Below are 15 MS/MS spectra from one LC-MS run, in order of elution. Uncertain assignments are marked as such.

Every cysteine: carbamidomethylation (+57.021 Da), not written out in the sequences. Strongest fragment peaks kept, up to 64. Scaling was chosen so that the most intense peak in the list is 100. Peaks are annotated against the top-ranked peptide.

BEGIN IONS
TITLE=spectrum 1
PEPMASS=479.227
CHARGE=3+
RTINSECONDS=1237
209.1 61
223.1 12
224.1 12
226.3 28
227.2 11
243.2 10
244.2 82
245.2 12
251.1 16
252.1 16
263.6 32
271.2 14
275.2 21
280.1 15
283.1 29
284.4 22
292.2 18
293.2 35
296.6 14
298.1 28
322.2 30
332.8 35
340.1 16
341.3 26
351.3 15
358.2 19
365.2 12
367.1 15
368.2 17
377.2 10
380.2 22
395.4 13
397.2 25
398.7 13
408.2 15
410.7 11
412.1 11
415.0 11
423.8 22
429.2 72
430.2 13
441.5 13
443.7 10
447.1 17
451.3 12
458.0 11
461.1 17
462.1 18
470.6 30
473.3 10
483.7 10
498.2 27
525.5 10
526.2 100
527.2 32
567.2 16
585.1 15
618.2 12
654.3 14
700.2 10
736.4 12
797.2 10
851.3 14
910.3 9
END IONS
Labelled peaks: y2 at 244.2; y3 at 358.2; y4 at 429.2; y5 at 526.2; y5(2+) at 263.6; y7 at 736.4; y8 at 851.3; b2 at 209.1; b3 at 340.1; b4 at 397.2; b5 at 498.2; b6(2+) at 293.2; b7 at 700.2; b9 at 910.3; b6-H2O at 567.2; y4 M+1 at 430.2; y5 M+1 at 527.2
Peptide: HAMGTSDN(-17.03)IPANPK
Match confidence: medium, 75%

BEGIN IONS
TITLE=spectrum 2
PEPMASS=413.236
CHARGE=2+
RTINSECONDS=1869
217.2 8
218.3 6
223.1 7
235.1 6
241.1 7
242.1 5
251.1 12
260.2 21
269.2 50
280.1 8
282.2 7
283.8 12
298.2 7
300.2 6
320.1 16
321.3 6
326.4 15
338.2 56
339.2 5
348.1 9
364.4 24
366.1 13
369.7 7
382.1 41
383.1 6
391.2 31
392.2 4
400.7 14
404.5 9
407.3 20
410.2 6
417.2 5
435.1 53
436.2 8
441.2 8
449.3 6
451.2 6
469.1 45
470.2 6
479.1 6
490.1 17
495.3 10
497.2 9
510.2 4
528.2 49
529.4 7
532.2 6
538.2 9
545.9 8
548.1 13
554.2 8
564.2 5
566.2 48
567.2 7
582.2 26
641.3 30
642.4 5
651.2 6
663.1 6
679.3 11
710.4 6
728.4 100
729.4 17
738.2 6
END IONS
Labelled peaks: y2 at 260.2; y3 at 391.2; y4 at 528.2; y5 at 641.3; y6 at 728.4; b3 at 298.2; b4 at 435.1; b5 at 566.2; b5(2+) at 283.8; b6 at 679.3; y4-H2O at 510.2; y6-H2O at 710.4; b3-H2O at 280.1; b4-H2O at 417.2; b5-H2O at 548.1; p-H2O(2+) at 404.5; y3 M+1 at 392.2; b4 M+1 at 436.2; y4 M+1 at 529.4; b5 M+1 at 567.2; y5 M+1 at 642.4; y6 M+1 at 729.4
Peptide: PSIHMIK
Match confidence: high, 99%

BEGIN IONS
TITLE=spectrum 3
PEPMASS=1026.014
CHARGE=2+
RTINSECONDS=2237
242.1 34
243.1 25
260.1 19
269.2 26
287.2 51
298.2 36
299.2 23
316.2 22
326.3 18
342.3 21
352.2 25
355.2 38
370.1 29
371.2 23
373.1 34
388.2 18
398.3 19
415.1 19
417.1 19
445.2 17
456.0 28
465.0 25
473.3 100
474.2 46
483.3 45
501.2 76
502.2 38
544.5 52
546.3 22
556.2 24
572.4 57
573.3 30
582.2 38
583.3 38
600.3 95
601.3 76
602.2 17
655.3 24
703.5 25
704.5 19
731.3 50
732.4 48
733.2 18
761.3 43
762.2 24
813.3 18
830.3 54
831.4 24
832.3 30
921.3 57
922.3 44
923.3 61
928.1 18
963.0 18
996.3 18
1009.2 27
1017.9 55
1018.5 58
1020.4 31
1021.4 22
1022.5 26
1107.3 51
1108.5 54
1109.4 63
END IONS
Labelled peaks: y5 at 473.3; y8 at 761.3; y9 at 921.3; y10 at 1020.4; y11 at 1107.3; y16(2+) at 832.3; b3 at 287.2; b4 at 388.2; b5 at 501.2; b6 at 600.3; b7 at 731.3; b8 at 830.3; b3-H2O at 269.2; b4-H2O at 370.1; b5-H2O at 483.3; b6-H2O at 582.2; b6-NH3 at 583.3; y8 M+1 at 762.2; b8 M+1 at 831.4; y10 M+1 at 1021.4
Peptide: KGTTLVMVNSVCGCAGGIAR
Match confidence: high, 99%

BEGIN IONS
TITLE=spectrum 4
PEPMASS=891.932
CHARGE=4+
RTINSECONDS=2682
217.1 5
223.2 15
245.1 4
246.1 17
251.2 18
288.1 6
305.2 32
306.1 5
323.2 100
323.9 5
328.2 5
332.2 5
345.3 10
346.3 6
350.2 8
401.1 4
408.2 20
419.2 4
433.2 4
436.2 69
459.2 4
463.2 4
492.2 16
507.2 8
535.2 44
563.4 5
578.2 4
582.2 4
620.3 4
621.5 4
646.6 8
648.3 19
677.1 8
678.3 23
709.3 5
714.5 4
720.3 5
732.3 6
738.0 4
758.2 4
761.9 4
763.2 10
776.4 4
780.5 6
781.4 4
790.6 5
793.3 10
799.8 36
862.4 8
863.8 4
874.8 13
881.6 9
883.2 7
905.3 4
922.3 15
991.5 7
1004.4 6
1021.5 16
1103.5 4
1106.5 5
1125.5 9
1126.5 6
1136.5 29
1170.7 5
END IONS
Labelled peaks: y4 at 459.2; y6 at 709.3; y7 at 780.5; y8 at 881.6; y10 at 1125.5; y10(2+) at 563.4; y24(3+) at 874.8; b16(2+) at 863.8; b20(2+) at 1106.5; b22(2+) at 1170.7; y3-H2O at 328.2; y10 M+1 at 1126.5
Peptide: EAGLGDHYVNHDSALFYHNAAGVPFTASYIQAK selected as M+1
Match confidence: fairly high, 90%

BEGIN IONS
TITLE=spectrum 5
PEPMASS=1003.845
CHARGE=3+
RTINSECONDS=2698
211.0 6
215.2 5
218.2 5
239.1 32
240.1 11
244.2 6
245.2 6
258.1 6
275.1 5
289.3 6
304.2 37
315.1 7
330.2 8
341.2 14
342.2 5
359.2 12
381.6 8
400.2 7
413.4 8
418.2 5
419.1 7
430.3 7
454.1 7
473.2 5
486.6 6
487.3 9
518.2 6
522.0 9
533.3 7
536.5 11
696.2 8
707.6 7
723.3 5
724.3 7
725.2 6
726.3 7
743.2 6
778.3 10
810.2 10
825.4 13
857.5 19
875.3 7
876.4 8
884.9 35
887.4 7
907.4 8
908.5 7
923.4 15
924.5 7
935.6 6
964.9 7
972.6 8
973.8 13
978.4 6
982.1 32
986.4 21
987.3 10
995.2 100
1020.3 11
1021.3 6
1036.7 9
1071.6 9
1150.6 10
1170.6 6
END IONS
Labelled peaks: y2 at 218.2; y3 at 289.3; y4 at 418.2; y5 at 533.3; y6 at 696.2; y7 at 810.2; y8 at 923.4; y9 at 1036.7; y10 at 1150.6; b2 at 211.0; b6 at 726.3; b7 at 825.4; b7(2+) at 413.4; b8 at 972.6; b8(2+) at 487.3; b9 at 1071.6; b9(2+) at 536.5; b10 at 1170.6; b25(3+) at 907.4; y4-H2O at 400.2; b3-H2O at 330.2; y8 M+1 at 924.5
Peptide: LPHLQHVFVVGGEAESGTNIINYDEAAK selected as M+1
Match confidence: high, 98%

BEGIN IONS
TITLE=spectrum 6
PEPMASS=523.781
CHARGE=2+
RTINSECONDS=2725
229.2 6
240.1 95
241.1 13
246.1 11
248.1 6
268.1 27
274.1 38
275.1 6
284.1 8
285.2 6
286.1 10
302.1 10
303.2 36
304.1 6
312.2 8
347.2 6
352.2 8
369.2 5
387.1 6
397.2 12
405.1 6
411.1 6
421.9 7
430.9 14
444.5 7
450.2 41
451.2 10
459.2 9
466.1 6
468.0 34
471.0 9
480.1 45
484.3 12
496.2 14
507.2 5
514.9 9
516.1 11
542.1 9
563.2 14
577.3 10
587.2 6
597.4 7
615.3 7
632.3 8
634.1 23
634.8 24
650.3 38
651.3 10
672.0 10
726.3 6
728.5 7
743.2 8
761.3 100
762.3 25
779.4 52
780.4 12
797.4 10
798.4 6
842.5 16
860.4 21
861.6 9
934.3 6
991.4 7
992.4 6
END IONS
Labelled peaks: y2 at 246.1; y3 at 303.2; y4 at 450.2; y5 at 563.2; y6 at 650.3; y7 at 761.3; y8 at 860.4; y8(2+) at 430.9; b3 at 286.1; b4 at 397.2; b5 at 484.3; b6 at 597.4; y2-NH3 at 229.2; y6-H2O at 632.3; y7-H2O at 743.2; b3-H2O at 268.1; b7-H2O at 726.3; a4 at 369.2; p-H2O(2+) at 514.9; y4 M+1 at 451.2; y6 M+1 at 651.3; y7 M+1 at 762.3; y8 M+1 at 861.6
Peptide: DAVE(-18.01)SIFGVK
Match confidence: medium, 70%
Lower-ranked matches: D(-18.01)AVESIFGVK, very low, 10%
The peaks do not settle the modification site.

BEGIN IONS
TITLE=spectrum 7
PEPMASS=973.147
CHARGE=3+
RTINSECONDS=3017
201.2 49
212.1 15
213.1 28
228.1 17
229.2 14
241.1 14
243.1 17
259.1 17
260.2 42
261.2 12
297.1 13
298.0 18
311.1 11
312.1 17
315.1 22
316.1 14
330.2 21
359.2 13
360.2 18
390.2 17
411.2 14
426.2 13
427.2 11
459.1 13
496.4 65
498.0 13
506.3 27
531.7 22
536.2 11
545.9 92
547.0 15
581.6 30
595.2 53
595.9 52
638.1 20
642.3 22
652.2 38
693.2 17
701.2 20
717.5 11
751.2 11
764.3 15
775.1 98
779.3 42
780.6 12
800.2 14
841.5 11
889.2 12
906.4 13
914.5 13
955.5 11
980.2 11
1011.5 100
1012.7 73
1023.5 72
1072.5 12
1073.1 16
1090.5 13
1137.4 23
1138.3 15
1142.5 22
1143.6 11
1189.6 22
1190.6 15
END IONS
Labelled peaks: y9 at 914.5; y10 at 1011.5; y10(2+) at 506.3; y11 at 1142.5; b2 at 213.1; b5 at 642.3; b6 at 779.3; b6(2+) at 390.2; b8(2+) at 496.4; b9 at 1090.5; b9(2+) at 545.9; b10 at 1189.6; b10(2+) at 595.2; b11(2+) at 652.2; b12(2+) at 717.5; b13(2+) at 775.1; b9-H2O at 1072.5; y11 M+1 at 1143.6; b10 M+1 at 1190.6
Peptide: IVEHYHPDVVIMDINMPNVN(-17.03)GVEATK
Match confidence: medium, 65%
Lower-ranked matches: IVEHYHPDVVIMDINMPN(-17.03)VNGVEATK, very low, 5%
The peaks do not settle the modification site.

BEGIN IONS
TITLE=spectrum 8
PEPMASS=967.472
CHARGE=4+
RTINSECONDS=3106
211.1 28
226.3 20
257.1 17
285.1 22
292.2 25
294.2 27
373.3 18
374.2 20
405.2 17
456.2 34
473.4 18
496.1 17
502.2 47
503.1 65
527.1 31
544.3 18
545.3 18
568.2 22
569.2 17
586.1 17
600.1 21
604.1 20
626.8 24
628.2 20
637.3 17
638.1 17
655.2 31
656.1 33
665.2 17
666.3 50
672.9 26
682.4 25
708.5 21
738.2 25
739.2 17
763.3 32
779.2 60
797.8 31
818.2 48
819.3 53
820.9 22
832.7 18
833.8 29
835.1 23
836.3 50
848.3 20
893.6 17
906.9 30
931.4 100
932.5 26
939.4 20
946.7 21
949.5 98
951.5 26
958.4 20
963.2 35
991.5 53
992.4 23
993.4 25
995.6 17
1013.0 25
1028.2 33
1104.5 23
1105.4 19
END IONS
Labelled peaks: y2 at 294.2; y7 at 836.3; y10(2+) at 568.2; y18(2+) at 1028.2; y21(3+) at 818.2; b5 at 600.1; b6 at 763.3; b8 at 991.5; b8(2+) at 496.1; b9 at 1104.5; b14(2+) at 906.9; b16(2+) at 1013.0; b19(3+) at 797.8; y3-H2O at 405.2; b8 M+1 at 992.4; b9 M+1 at 1105.4
Peptide: RLNTDYIDLFYIHFPDEHTPKDEAVNALN(+0.98)EM(+15.99)K selected as M+1
Match confidence: low, 40%
Lower-ranked matches: RLNTDYIDLFYIHFPDEHTPKDEAVN(+0.98)ALNEM(+15.99)K selected as M+1, very low, 20%; RLNTDYIDLFYIHFPDEHTPKDEAVNALNEM(+15.99)K selected as M+2, very low, 15%
The extra dalton could be deamidation or an isotope peak.

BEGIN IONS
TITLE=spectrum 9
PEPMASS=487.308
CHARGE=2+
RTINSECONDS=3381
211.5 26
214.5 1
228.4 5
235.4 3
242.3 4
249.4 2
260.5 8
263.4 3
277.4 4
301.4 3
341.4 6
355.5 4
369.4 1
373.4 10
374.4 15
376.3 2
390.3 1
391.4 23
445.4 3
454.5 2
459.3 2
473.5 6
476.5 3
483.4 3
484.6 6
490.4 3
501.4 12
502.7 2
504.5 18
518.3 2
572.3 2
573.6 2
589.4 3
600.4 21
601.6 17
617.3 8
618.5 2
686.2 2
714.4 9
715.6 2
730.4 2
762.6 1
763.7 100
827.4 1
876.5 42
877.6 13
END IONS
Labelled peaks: y2 at 260.5; y3 at 373.4; y4 at 501.4; y5 at 600.4; y6 at 763.7; y7 at 876.5; b2 at 211.5; b3 at 374.4; b4 at 473.5; b6 at 714.4; y2-H2O at 242.3; y3-H2O at 355.5; y4-NH3 at 484.6; a4 at 445.4; b6 M+1 at 715.6; y7 M+1 at 877.6
Peptide: PLYVQLLK
Match confidence: high, 99%

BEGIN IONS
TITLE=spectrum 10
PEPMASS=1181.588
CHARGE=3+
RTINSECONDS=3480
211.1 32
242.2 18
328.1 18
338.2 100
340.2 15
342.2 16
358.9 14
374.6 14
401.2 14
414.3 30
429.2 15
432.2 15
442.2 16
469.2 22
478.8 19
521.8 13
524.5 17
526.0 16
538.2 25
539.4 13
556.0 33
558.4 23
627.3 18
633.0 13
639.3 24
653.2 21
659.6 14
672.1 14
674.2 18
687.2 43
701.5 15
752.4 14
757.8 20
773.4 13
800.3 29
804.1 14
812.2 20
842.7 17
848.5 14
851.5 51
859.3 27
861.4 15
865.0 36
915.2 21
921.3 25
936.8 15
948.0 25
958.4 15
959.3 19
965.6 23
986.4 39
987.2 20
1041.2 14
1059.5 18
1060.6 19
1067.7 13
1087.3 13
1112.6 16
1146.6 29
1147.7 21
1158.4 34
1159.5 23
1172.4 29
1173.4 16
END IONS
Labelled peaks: y2 at 338.2; y5 at 687.2; y6 at 800.3; y8 at 986.4; y10 at 1158.4; b2 at 242.2; b4 at 414.3; b6 at 558.4; b9 at 859.3; b10 at 958.4; b11 at 1059.5; b12 at 1146.6; b18(2+) at 851.5; b7-H2O at 627.3; y8 M+1 at 987.2; b12 M+1 at 1147.7; y10 M+1 at 1159.5
Peptide: KLGDGSSLTVTSPISGNSLPLMIDGDGEIYADYR selected as M+1
Match confidence: fairly high, 90%

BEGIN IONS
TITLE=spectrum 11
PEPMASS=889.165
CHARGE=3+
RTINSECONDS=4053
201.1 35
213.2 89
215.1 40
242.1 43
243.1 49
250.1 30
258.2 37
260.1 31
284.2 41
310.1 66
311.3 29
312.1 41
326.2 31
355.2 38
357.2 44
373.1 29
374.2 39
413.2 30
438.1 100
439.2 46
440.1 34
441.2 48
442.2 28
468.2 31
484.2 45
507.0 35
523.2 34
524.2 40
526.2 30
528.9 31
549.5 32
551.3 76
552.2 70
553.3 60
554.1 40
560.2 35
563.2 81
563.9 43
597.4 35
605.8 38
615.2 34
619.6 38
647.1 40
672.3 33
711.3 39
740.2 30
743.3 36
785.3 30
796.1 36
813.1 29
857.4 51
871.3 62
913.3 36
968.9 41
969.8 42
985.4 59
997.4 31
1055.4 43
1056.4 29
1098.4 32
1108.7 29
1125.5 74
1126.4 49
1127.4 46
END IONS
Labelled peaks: y2 at 260.1; y3 at 374.2; y5 at 615.2; y6 at 743.3; y7 at 857.4; y8 at 985.4; y9 at 1098.4; b2 at 213.2; b3 at 326.2; b4 at 413.2; b6 at 740.2; b9 at 997.4; b10 at 1125.5; y2-H2O at 242.1; y4-H2O at 484.2; b10-NH3 at 1108.7; b10 M+1 at 1126.4
Peptide: LVLSK(+70.04)EGAEQIISEIQNQLQNLK
Match confidence: medium, 70%

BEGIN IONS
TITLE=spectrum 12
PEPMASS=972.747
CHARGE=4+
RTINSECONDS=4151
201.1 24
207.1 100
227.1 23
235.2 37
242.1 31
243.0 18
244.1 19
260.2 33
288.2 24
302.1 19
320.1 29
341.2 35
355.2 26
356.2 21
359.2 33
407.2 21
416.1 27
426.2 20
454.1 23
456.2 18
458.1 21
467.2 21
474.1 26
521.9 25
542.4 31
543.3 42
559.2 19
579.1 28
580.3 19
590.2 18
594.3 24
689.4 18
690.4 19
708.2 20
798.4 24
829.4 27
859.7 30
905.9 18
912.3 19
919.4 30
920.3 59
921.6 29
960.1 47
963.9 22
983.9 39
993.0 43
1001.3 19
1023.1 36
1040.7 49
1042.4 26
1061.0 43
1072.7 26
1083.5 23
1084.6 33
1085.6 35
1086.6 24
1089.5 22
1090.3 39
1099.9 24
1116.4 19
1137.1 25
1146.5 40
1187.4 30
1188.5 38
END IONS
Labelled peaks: y2 at 260.2; y3 at 359.2; y4 at 416.1; y5 at 579.1; y7 at 829.4; y9 at 1001.3; y10 at 1116.4; y11 at 1187.4; y11(2+) at 594.3; y20(2+) at 1089.5; y21(2+) at 1146.5; y31(3+) at 1061.0; b2 at 235.2; b4 at 407.2; b7 at 708.2; b9 at 912.3; y2-H2O at 242.1; y3-H2O at 341.2; a2 at 207.1
Peptide: SFGDDADGFVDGEGVGAIVLKPLQQAIADGDHIYGVIK selected as M+1
Match confidence: medium, 70%
Lower-ranked matches: SFGDDADGFVDGEGVGAIVLKPLQQ(+0.98)AIADGDHIYGVIK, very low, 10%; SFGDDADGFVDGEGVGAIVLKPLQ(+0.98)QAIADGDHIYGVIK, very low, 10%

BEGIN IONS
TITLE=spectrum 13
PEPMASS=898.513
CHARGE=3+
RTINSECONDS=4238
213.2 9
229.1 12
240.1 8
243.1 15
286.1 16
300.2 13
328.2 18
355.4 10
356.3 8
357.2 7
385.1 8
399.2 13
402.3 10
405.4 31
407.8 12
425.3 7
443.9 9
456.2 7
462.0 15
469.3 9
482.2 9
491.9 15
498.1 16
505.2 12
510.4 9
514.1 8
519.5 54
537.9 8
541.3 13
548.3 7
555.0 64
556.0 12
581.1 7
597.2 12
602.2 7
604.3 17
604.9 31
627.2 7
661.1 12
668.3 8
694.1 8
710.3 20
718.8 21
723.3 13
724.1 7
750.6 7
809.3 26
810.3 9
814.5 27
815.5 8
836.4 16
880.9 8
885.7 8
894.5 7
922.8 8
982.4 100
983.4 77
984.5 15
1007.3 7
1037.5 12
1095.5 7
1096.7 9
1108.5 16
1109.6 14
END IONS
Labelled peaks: none
Peptide: unknown

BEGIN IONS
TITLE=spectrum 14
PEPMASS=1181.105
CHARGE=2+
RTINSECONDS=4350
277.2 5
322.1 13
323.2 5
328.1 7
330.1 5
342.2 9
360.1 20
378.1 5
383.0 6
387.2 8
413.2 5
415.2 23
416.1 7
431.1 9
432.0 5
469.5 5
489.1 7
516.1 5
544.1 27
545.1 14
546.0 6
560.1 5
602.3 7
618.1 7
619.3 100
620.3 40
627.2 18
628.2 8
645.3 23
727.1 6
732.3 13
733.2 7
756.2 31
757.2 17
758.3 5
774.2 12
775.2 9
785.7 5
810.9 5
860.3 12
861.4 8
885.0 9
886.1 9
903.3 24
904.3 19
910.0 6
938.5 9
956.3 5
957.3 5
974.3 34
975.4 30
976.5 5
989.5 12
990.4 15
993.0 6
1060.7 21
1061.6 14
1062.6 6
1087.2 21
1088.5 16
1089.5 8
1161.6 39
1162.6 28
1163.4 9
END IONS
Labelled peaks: y2 at 322.1; y5 at 619.3; y6 at 732.3; y7 at 860.3; y8 at 989.5; y9 at 1060.7; y10 at 1161.6; b4 at 415.2; b5 at 544.1; b6 at 645.3; b7 at 774.2; b8 at 903.3; b9 at 974.3; b10 at 1087.2; y5-NH3 at 602.3; b6-H2O at 627.2; b7-H2O at 756.2; b9-H2O at 956.3; a4 at 387.2; a5 at 516.1; b4 M+1 at 416.1; y5 M+1 at 620.3; y6 M+1 at 733.2; y7 M+1 at 861.4; y9 M+1 at 1061.6; y10 M+1 at 1162.6
Peptide: LN(-17.03)GFETEEAIITAEQIPTVFR
Match confidence: medium, 70%

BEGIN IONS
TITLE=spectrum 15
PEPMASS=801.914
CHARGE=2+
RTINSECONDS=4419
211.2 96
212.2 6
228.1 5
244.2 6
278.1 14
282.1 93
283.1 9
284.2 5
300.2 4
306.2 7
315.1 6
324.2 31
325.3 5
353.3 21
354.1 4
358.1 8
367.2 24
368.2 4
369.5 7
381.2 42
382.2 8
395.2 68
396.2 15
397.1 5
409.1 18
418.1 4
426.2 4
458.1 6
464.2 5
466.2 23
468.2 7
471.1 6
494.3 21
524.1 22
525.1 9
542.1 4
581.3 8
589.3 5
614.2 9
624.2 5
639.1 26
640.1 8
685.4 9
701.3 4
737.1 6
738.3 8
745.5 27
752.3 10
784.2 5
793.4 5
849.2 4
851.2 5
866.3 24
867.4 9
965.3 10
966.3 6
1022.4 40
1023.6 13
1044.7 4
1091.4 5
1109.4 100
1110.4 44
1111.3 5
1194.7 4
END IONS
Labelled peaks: y2 at 278.1; y3 at 409.1; y4 at 524.1; y5 at 639.1; y6 at 752.3; y7 at 866.3; y8 at 965.3; y9 at 1022.4; y10 at 1109.4; y14(2+) at 745.5; b2 at 211.2; b3 at 324.2; b4 at 395.2; b5 at 494.3; b6 at 581.3; b12 at 1194.7; y7-NH3 at 849.2; y10-H2O at 1091.4; b3-H2O at 306.2; a4 at 367.2; a5 at 466.2; b4 M+1 at 396.2; y4 M+1 at 525.1; y5 M+1 at 640.1; y7 M+1 at 867.4; y8 M+1 at 966.3; y10 M+1 at 1110.4
Peptide: LPIAVSGVNIDDMMK
Match confidence: high, 99%

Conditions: This one is from Bacillus subtilis subsp. subtilis NCIB 3610 = ATCC 6051 = DSM 10. Sample details: strain: NCIB 3610; material: pellicle biofilm cells; time: 32 h. Peptides were generated by digestion with trypsin. Fragmentation was carried out by HCD. Low-resolution MS/MS; allow 0.5 m/z on fragment masses.